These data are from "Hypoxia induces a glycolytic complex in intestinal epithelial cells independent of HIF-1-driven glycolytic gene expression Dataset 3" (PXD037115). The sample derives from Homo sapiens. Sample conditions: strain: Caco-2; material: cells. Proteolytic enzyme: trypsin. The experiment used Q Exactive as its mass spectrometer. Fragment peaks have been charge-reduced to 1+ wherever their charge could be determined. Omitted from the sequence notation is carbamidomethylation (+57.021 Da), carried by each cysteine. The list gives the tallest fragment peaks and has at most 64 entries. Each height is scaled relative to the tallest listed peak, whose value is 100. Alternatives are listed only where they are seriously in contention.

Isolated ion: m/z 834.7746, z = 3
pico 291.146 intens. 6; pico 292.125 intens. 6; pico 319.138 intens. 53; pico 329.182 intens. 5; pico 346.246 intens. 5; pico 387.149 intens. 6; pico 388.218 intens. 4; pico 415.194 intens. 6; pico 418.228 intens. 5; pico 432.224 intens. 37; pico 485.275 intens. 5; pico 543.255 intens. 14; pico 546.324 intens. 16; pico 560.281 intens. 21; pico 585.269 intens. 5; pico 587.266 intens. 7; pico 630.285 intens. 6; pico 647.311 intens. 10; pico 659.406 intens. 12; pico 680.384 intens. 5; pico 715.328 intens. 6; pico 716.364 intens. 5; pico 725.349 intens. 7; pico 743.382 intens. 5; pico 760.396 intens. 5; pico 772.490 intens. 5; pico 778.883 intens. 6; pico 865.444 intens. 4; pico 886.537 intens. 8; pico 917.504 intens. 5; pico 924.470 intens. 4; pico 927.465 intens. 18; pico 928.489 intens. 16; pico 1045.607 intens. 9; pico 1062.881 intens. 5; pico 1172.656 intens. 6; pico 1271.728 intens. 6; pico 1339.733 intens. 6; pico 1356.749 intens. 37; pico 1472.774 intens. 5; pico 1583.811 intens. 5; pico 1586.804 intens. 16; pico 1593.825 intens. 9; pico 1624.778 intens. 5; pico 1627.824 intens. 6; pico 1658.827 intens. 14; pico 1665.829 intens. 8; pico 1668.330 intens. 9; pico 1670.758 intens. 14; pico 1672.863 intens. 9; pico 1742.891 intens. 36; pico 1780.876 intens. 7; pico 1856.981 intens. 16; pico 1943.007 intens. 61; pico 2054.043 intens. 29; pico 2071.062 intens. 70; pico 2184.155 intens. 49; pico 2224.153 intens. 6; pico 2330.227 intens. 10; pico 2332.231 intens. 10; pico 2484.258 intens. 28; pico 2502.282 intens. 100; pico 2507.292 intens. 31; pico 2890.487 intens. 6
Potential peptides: {"NGFIQSLK[Formyl]DDPSQSANLLAEAKK": "90%"}
Mass error: +10.3 ppm; Intensity explained: 67%; Bond coverage: 13 of 22; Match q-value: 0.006; Protein: Immunoglobulin G-binding protein A (spa, P38507); Neutral mass: 2501.302 Da
Explained peaks: a3+ (291.15) | b3+ (319.14) | int IQS (329.18) | y3+ (346.25) | int K[Formyl]DD (387.15) | b4-NH3+ (415.19) | b4+ (432.22) | int QSLK[Formyl] (485.28) | b5-NH3+ (543.26) | y5+ (546.32) | b5+ (560.28) | b6-NH3+ (630.29) | b6+ (647.31) | y6+ (659.41) | b7+ (760.40) | y7+ (772.49) | y8+ (886.54) | y17++ (928.49) | y11+ (1172.66) | y13-NH3+ (1339.73) | y13+ (1356.75) | y15+ (1586.80) | y16+ (1742.89) | y18+ (1943.01) | y19-NH3+ (2054.04) | y19+ (2071.06) | y20+ (2184.16) | precursor+ (2502.28)